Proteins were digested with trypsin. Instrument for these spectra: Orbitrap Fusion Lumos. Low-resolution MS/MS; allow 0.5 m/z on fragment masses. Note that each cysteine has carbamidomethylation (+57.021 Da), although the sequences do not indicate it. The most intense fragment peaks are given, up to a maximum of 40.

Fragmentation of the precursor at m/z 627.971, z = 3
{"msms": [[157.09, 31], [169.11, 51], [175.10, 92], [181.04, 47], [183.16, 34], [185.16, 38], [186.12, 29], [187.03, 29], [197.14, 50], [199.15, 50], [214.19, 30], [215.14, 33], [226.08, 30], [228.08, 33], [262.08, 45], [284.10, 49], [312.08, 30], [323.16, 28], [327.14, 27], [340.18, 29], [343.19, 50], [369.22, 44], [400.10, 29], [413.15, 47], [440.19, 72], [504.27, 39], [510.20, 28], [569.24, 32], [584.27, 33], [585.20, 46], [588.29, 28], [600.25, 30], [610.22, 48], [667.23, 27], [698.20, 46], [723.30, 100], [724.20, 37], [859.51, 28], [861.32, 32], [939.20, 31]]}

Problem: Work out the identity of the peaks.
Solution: [(175.10, "y(1)"), (312.08, "y(2)"), (369.22, "y(3)"), (185.16, "y(3)(2+)"), (440.19, "y(4)"), (569.24, "y(5)"), (723.30, "y(7)"), (323.16, "b(3)"), (585.20, "b(5)"), (698.20, "b(6)"), (861.32, "b(7)"), (157.09, "y(1)-H2O"), (724.20, "y(7) iso1")]

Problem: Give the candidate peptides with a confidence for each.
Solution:
1) GQHFDIYQGIGPEAGHR, probability 99%

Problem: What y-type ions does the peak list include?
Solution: y1, y2, y3, y4, y5 and y7.